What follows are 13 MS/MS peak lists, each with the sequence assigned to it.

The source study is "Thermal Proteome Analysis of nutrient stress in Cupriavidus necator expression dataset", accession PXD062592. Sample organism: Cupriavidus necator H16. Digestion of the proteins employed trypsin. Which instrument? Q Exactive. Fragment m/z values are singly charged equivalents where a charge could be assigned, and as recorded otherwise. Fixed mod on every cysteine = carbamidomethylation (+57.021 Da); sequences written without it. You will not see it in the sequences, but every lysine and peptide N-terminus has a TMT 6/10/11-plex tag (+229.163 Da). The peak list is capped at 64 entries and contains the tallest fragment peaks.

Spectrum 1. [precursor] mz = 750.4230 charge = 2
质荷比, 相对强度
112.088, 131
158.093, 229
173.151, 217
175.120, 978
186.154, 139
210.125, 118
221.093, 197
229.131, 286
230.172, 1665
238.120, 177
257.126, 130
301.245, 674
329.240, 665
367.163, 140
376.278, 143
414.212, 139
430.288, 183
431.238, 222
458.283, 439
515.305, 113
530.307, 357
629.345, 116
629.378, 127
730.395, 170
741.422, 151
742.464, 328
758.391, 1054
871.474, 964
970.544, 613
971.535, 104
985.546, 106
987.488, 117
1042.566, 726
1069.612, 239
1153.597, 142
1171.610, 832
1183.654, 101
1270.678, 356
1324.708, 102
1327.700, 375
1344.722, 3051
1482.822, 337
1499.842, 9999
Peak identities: 175.120 is y1 +R; 431.238 is y5; 530.307 is y6 +V; 629.378 is y7 +V; 742.464 is y8 +I; 985.546 is y10 +NE; 1042.566 is y11 +G; 1171.610 is y12 +E; 329.240 is b1 +V; 458.283 is b2 +E; 515.305 is b3 +G; 629.345 is b4 +N; 758.391 is b5 +E; 871.474 is b6 +I; 970.544 is b7 +V; 1069.612 is b8 +V; 1183.654 is b10 +GG; 158.093 is y1-NH3; 229.131 is y2-NH3; 414.212 is y5-NH3; 1153.597 is y12-H2O; 301.245 is a1; 430.288 is a2; 730.395 is a5; 741.422 is precursor-H2O^2; 1499.842 is precursor; 257.126 is internal GGAA; 112.088 is immonium R-NH3; 230.172 is cleaved tag
Peptide call: VEGNEIVVGGAAR
Certainty: 99%
Could also be: none
Mods: only the fixed ones | Precursor mass error: +0.5 ppm | Share of listed intensity explained: 80%

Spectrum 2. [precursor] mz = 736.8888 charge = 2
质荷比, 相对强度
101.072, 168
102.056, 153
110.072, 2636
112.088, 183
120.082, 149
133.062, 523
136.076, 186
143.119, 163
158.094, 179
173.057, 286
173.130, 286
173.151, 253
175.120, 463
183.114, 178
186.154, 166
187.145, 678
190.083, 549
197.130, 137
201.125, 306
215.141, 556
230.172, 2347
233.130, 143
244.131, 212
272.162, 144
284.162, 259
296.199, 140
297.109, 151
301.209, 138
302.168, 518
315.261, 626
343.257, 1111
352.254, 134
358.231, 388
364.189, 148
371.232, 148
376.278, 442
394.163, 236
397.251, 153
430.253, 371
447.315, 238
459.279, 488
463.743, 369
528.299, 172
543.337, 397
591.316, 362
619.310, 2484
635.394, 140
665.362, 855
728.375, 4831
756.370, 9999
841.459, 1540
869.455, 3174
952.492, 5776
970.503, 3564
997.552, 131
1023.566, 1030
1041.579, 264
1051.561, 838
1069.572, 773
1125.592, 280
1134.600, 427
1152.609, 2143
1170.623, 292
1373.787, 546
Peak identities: 133.062 is y1 +N; 190.083 is y2 +G; 358.231 is b1 +Q; 459.279 is b2 +T; 619.310 is b3 +C; 756.370 is b4 +H; 869.455 is b5 +I; 970.503 is b6 +T; 1069.572 is b7 +V; 1170.623 is b8 +T; 173.057 is y2-NH3; 952.492 is b6-H2O; 1051.561 is b7-H2O; 1152.609 is b8-H2O; 591.316 is a3; 841.459 is a5; 1041.579 is a7; 728.375 is precursor-NH3^2; 173.130 is internal TV-CO; 183.114 is internal TV-H2O; 187.145 is internal IT-CO; 197.130 is internal IT-H2O; 201.125 is internal TV; 215.141 is internal IT; 272.162 is internal TLG; 371.232 is internal VTLG; 101.072 is immonium Q; 110.072 is immonium H; 230.172 is cleaved tag
Peptide call: QTCHITVTLGN
Certainty: 99%
Could also be: none
Mods: only the fixed ones | Precursor mass error: -1.7 ppm | Share of listed intensity explained: 80%

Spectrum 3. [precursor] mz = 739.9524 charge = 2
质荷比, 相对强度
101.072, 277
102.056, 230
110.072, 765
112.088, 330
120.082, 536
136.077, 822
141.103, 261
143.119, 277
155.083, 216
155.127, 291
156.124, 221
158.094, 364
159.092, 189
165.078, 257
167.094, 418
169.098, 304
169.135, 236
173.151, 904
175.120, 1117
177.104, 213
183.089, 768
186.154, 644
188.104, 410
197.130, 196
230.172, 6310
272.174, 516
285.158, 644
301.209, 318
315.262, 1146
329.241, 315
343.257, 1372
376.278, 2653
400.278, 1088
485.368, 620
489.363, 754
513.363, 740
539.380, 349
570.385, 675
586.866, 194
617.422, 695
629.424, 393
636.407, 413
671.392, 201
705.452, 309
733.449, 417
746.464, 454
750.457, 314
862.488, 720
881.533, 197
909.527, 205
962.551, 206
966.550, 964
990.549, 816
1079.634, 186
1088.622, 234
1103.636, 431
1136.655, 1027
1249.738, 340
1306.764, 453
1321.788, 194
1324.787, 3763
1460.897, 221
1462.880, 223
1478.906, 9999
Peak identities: 376.278 is y1 +K; 489.363 is y2 +L; 617.422 is y3 +Q; 746.464 is y4 +E; 909.527 is y5 +Y; 966.550 is y6 +G; 1079.634 is y7 +L; 1136.655 is y8 +G; 343.257 is b1 +L; 400.278 is b2 +G; 513.363 is b3 +L; 570.385 is b4 +G; 733.449 is b5 +Y; 862.488 is b6 +E; 990.549 is b7 +Q; 1103.636 is b8 +L; 315.262 is a1; 485.368 is a3; 705.452 is a5; 962.551 is a7; 1478.906 is precursor; 101.072 is immonium Q; 102.056 is immonium E; 136.077 is immonium Y; 230.172 is cleaved tag
Peptide call: LGLGYEQLK
Certainty: 99%
Could also be: none
Mods: only the fixed ones | Precursor mass error: -0.5 ppm | Share of listed intensity explained: 65%

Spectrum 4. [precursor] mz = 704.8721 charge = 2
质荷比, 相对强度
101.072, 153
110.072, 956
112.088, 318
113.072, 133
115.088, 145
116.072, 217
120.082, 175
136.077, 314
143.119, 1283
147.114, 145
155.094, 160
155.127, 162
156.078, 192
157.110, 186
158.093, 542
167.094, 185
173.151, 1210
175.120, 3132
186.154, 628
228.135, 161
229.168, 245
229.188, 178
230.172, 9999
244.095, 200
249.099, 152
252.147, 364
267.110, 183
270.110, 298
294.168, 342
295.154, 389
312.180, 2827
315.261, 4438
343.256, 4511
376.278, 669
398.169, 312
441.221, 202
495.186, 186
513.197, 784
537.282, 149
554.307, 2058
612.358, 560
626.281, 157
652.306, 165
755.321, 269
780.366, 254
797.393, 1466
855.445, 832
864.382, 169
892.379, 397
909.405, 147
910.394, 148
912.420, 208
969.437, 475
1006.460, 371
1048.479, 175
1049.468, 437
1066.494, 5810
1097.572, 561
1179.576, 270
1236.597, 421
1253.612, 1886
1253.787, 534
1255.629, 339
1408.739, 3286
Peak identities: 175.120 is y1 +R; 312.180 is y2 +H; 441.221 is y3 +E; 554.307 is y4 +I; 797.393 is y6 +QD; 912.420 is y7 +D; 969.437 is y8 +G; 1066.494 is y9 +P; 343.256 is b1 +I; 612.358 is b4 +PGD; 855.445 is b6 +QD; 1097.572 is b8 +IE; 157.110 is y1-H2O; 158.093 is y1-NH3; 294.168 is y2-H2O; 295.154 is y2-NH3; 537.282 is y4-NH3; 652.306 is y5-NH3; 780.366 is y6-NH3; 1048.479 is y9-H2O; 1049.468 is y9-NH3; 315.261 is a1; 1408.739 is precursor; 244.095 is internal DQ; 249.099 is internal EH-H2O; 267.110 is internal EH; 270.110 is internal PGD; 398.169 is internal PGDQ; 513.197 is internal PGDQD; 626.281 is internal PGDQDI; 101.072 is immonium Q; 110.072 is immonium H; 112.088 is immonium R-NH3; 230.172 is cleaved tag
Peptide call: IPGDQDIEHR
Certainty: 99%
Could also be: none
Mods: only the fixed ones | Precursor mass error: -0.9 ppm | Share of listed intensity explained: 80%

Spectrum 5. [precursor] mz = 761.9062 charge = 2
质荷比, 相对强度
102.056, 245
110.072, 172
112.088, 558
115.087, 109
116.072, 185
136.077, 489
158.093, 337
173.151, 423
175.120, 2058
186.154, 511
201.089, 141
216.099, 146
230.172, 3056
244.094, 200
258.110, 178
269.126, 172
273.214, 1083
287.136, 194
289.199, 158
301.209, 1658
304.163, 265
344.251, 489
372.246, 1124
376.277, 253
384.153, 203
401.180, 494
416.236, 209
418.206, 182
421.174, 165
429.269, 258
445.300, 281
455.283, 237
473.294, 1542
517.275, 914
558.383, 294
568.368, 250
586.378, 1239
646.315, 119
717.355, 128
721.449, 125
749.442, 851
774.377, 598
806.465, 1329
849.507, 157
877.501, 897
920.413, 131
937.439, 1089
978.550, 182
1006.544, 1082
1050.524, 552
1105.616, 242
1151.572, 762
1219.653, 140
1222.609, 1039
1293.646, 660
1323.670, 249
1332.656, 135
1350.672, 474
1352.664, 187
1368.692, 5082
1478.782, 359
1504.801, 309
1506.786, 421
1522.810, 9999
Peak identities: 175.120 is y1 +R; 304.163 is y2 +E; 418.206 is y3 +N; 517.275 is y4 +V; 646.315 is y5 +E; 717.355 is y6 +A; 774.377 is y7 +G; 937.439 is y8 +Y; 1050.524 is y9 +I; 1151.572 is y10 +T; 1222.609 is y11 +A; 301.209 is b1 +A; 372.246 is b2 +A; 473.294 is b3 +T; 586.378 is b4 +I; 749.442 is b5 +Y; 806.465 is b6 +G; 877.501 is b7 +A; 1006.544 is b8 +E; 1105.616 is b9 +V; 1219.653 is b10 +N; 158.093 is y1-NH3; 287.136 is y2-NH3; 401.180 is y3-NH3; 920.413 is y8-NH3; 455.283 is b3-H2O; 568.368 is b4-H2O; 273.214 is a1; 344.251 is a2; 445.300 is a3; 558.383 is a4; 721.449 is a5; 849.507 is a7; 978.550 is a8; 1522.810 is precursor; 201.089 is internal AE; 216.099 is internal NE-CO; 244.094 is internal NE; 258.110 is internal GAE; 421.174 is internal YGAE; 102.056 is immonium E; 112.088 is immonium R-NH3; 136.077 is immonium Y; 230.172 is cleaved tag
Peptide call: AATIYGAEVNER
Certainty: 99%
Could also be: none
Mods: only the fixed ones | Precursor mass error: -0.8 ppm | Share of listed intensity explained: 78%

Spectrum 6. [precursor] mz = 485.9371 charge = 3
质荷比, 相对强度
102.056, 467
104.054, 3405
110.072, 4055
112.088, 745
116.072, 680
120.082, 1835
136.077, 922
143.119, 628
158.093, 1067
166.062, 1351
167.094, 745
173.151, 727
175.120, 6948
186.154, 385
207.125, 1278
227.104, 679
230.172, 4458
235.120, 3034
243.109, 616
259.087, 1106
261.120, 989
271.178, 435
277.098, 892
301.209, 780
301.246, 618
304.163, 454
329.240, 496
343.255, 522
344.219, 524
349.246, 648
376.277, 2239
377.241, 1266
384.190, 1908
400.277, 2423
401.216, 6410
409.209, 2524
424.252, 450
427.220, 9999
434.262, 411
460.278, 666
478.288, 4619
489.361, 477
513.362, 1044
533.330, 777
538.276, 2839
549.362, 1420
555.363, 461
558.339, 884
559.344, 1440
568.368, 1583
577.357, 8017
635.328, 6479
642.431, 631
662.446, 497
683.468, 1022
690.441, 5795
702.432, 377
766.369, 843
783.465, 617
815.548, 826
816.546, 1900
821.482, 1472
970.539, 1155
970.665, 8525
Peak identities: 175.120 is y1 +R; 304.163 is y2 +E; 401.216 is y3 +P; 538.276 is y4 +H; 635.328 is y5 +P; 766.369 is y6 +M; 377.241 is b1 +F; 478.288 is b2 +T; 577.357 is b3 +V; 690.441 is b4 +L; 821.482 is b5 +M; 158.093 is y1-NH3; 384.190 is y3-NH3; 460.278 is b2-H2O; 559.344 is b3-H2O; 349.246 is a1; 549.362 is a3; 662.446 is a4; 207.125 is internal PH-CO; 227.104 is internal PE; 235.120 is internal PH; 102.056 is immonium E; 104.054 is immonium M; 110.072 is immonium H; 112.088 is immonium R-NH3; 120.082 is immonium F; 230.172 is cleaved tag
Peptide call: FTVLMPHPER
Certainty: 99%
Could also be: none
Mods: only the fixed ones | Precursor mass error: -0.8 ppm | Share of listed intensity explained: 59%

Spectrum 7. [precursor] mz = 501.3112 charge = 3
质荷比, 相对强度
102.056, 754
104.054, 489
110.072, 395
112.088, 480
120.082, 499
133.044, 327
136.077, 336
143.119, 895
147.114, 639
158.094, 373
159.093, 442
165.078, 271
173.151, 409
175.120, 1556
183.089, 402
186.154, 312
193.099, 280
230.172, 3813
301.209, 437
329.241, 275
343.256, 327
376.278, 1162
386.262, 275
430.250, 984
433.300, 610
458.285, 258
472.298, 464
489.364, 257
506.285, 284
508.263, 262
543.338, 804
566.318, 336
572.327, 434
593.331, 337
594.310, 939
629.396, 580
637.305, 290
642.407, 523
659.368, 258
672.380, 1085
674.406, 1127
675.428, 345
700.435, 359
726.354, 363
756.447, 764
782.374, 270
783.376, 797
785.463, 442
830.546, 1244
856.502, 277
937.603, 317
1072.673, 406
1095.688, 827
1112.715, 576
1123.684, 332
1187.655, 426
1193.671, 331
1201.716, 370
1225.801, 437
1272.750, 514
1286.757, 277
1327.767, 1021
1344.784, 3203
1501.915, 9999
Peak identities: 175.120 is y1 +R; 830.546 is y5; 1072.673 is y7 +LE; 1201.716 is y8 +E; 301.209 is b1 +A; 430.250 is b2 +E; 543.338 is b3 +L; 672.380 is b4 +E; 785.463 is b5 +L; 856.502 is b6 +A; 158.094 is y1-NH3; 629.396 is y3-NH3; 700.435 is y4-NH3; 1501.915 is precursor; 102.056 is immonium E; 112.088 is immonium R-NH3; 230.172 is cleaved tag
Peptide call: AELELANKR
Certainty: 90%
Could also be: none
Mods: only the fixed ones | Precursor mass error: +5.9 ppm | Share of listed intensity explained: 49%

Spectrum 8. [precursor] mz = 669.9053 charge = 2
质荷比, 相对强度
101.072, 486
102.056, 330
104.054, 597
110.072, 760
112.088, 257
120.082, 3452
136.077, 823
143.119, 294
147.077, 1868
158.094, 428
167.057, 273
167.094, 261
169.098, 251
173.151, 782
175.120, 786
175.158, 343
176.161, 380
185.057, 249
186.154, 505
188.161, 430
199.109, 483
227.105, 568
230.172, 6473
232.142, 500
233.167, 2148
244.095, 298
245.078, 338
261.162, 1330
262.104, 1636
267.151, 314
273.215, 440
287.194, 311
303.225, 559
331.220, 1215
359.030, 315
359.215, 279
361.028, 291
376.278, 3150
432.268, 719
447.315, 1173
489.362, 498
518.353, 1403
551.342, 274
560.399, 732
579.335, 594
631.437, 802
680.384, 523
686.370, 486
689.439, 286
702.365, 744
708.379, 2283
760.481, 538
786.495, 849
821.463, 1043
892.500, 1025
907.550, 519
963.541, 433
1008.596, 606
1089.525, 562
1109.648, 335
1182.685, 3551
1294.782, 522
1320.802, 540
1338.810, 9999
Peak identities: 376.278 is y1 +K; 447.315 is y2 +A; 518.353 is y3 +A; 631.437 is y4 +I; 760.481 is y5 +E; 907.550 is y6 +F; 1008.596 is y7 +T; 331.220 is b1 +T; 432.268 is b2 +T; 579.335 is b3 +F; 708.379 is b4 +E; 821.463 is b5 +I; 892.500 is b6 +A; 963.541 is b7 +A; 303.225 is a1; 551.342 is a3; 680.384 is a4; 1338.810 is precursor; 102.056 is immonium E; 120.082 is immonium F; 230.172 is cleaved tag
Peptide call: TTFEIAAK
Certainty: 99%
Could also be: none
Mods: only the fixed ones | Precursor mass error: -0.0 ppm | Share of listed intensity explained: 57%

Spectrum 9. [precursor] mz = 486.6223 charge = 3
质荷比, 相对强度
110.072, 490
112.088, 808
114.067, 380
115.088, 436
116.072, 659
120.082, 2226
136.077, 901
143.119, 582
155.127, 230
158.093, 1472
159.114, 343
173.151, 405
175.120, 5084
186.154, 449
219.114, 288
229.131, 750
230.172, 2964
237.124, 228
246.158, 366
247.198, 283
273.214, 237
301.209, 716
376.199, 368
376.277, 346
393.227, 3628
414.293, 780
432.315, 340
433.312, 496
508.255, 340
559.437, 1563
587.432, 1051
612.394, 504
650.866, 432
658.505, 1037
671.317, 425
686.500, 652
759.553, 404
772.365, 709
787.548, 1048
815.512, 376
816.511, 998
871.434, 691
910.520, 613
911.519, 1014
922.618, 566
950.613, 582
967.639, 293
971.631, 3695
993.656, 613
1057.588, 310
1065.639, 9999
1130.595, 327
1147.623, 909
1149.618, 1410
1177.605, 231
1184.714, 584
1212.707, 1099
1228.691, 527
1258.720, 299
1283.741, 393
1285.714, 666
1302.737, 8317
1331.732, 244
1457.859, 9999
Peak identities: 175.120 is y1 +R; 246.158 is y2 +A; 393.227 is y3 +F; 508.255 is y4 +D; 671.317 is y5 +Y; 772.365 is y6 +T; 871.434 is y7 +V; 587.432 is b1 +K; 686.500 is b2 +V; 787.548 is b3 +T; 950.613 is b4 +Y; 1065.639 is b5 +D; 1212.707 is b6 +F; 1283.741 is b7 +A; 158.093 is y1-NH3; 229.131 is y2-NH3; 376.199 is y3-NH3; 559.437 is a1; 658.505 is a2; 759.553 is a3; 922.618 is a4; 1184.714 is a6; 1457.859 is precursor; 219.114 is internal FA; 112.088 is immonium R-NH3; 120.082 is immonium F; 136.077 is immonium Y; 230.172 is cleaved tag
Peptide call: KVTYDFAR
Certainty: 99%
Could also be: none
Mods: only the fixed ones | Precursor mass error: +0.5 ppm | Share of listed intensity explained: 63%

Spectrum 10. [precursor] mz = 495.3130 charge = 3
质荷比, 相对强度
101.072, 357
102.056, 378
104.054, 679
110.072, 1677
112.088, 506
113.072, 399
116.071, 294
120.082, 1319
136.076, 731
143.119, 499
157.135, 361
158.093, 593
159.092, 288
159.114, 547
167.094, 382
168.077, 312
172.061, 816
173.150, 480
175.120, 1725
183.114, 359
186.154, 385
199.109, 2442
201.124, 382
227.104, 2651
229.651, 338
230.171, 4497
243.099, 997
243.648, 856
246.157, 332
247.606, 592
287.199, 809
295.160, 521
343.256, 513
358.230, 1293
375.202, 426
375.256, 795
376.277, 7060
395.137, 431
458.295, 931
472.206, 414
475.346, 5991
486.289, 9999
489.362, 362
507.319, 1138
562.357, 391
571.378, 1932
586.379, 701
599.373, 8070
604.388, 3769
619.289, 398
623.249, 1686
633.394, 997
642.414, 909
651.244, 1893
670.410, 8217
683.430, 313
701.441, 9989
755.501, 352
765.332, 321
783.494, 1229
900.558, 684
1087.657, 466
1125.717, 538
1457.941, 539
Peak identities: 376.277 is y1 +K; 475.346 is y2 +V; 604.388 is y3 +E; 701.441 is y4 +P; 358.230 is b2 +GA; 486.289 is b3 +Q; 599.373 is b4 +I; 670.410 is b5 +A; 783.494 is b6 +L; 586.379 is y3-H2O; 683.430 is y4-H2O; 458.295 is a3; 571.378 is a4; 642.414 is a5; 755.501 is a6; 199.109 is internal PE-CO; 227.104 is internal PE; 101.072 is immonium Q; 102.056 is immonium E; 230.171 is cleaved tag
Peptide call: GAQIALPEVK
Certainty: 99%
Could also be: none
Mods: only the fixed ones | Precursor mass error: -0.3 ppm | Share of listed intensity explained: 71%

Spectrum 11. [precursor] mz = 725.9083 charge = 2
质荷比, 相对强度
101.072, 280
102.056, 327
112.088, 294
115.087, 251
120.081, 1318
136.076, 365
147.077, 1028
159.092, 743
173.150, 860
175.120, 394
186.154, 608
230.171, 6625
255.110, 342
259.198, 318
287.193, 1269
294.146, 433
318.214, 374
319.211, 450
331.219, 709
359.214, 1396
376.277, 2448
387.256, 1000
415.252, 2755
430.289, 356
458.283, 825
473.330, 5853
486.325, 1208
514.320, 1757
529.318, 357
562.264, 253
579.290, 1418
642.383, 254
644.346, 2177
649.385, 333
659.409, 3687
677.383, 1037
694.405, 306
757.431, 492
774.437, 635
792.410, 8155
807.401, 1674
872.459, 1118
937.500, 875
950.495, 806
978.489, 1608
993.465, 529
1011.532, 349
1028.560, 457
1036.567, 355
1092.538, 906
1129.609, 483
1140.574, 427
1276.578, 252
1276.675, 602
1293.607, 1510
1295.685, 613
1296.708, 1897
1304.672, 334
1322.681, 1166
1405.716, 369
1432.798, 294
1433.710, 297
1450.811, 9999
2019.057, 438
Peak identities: 376.277 is y1 +K; 473.330 is y2 +P; 659.409 is y3 +W; 774.437 is y4 +D; 937.500 is y5 +Y; 1036.567 is y6 +V; 287.193 is b1 +G; 415.252 is b2 +Q; 514.320 is b3 +V; 677.383 is b4 +Y; 792.410 is b5 +D; 978.489 is b6 +W; 642.383 is y3-NH3; 259.198 is a1; 387.256 is a2; 486.325 is a3; 649.385 is a4; 950.495 is a6; 1450.811 is precursor; 101.072 is immonium Q; 136.076 is immonium Y; 159.092 is immonium W; 230.171 is cleaved tag
Peptide call: GQVYDWPK
Certainty: 99%
Could also be: none
Mods: only the fixed ones | Precursor mass error: -0.1 ppm | Share of listed intensity explained: 65%

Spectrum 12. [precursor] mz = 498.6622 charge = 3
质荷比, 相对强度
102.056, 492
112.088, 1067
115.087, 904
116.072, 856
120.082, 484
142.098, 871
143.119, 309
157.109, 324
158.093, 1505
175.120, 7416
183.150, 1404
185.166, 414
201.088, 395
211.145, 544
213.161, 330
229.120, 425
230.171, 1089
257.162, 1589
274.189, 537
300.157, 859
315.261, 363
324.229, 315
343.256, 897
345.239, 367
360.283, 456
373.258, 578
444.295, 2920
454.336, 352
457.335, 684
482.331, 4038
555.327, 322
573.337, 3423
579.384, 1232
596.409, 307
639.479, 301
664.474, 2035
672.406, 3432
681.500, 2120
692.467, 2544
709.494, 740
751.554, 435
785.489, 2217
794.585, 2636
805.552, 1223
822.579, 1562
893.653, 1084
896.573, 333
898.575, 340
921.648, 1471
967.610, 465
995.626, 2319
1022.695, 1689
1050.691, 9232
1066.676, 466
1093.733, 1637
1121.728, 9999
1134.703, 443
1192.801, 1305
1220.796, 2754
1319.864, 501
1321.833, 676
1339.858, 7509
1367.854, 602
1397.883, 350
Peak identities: 175.120 is y1 +R; 274.189 is y2 +V; 373.258 is y3 +V; 444.295 is y4 +A; 573.337 is y5 +E; 672.406 is y6 +V; 785.489 is y7 +L; 898.575 is y8 +I; 995.626 is y9 +P; 343.256 is b1 +L; 596.409 is b3 +RP; 709.494 is b4 +I; 822.579 is b5 +L; 921.648 is b6 +V; 1050.691 is b7 +E; 1121.728 is b8 +A; 1220.796 is b9 +V; 1319.864 is b10 +V; 157.109 is y1-H2O; 158.093 is y1-NH3; 257.162 is y2-NH3; 555.327 is y5-H2O; 1134.703 is y10-NH3; 482.331 is b2-NH3; 579.384 is b3-NH3; 692.467 is b4-NH3; 805.552 is b5-NH3; 315.261 is a1; 681.500 is a4; 794.585 is a5; 893.653 is a6; 1022.695 is a7; 1093.733 is a8; 1192.801 is a9; 183.150 is internal PI-CO; 185.166 is internal LV-CO; 201.088 is internal EA; 211.145 is internal PI; 213.161 is internal LV; 229.120 is internal VE; 300.157 is internal VEA; 324.229 is internal PIL; 102.056 is immonium E; 112.088 is immonium R-NH3; 230.171 is cleaved tag
Peptide call: LRPILVEAVVR
Certainty: 99%
Could also be: none
Mods: only the fixed ones | Precursor mass error: -0.6 ppm | Share of listed intensity explained: 82%

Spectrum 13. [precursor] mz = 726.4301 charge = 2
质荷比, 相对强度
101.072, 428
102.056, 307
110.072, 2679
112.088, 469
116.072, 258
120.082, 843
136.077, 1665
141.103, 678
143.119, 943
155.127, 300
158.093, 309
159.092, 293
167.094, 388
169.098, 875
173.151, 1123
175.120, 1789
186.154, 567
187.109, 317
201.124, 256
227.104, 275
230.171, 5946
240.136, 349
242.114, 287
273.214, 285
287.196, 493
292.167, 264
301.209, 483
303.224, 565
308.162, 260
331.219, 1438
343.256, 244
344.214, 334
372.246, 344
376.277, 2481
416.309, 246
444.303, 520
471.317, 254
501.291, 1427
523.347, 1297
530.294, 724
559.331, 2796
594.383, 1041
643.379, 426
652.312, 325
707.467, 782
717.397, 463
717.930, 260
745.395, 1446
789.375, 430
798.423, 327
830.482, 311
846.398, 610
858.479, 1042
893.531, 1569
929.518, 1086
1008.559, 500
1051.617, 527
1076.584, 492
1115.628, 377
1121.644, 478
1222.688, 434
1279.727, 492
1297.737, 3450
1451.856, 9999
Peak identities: 376.277 is y1 +K; 523.347 is y2 +F; 594.383 is y3 +A; 707.467 is y4 +L; 893.531 is y6 +GE; 1008.559 is y7 +D; 1121.644 is y8 +L; 331.219 is b1 +T; 444.303 is b2 +L; 559.331 is b3 +D; 745.395 is b5 +GE; 858.479 is b6 +L; 929.518 is b7 +A; 1076.584 is b8 +F; 303.224 is a1; 416.309 is a2; 717.397 is a5; 830.482 is a6; 1451.856 is precursor; 102.056 is immonium E; 120.082 is immonium F; 230.171 is cleaved tag
Peptide call: TLDGELAFK
Certainty: 99%
Could also be: none
Mods: only the fixed ones | Precursor mass error: +1.3 ppm | Share of listed intensity explained: 57%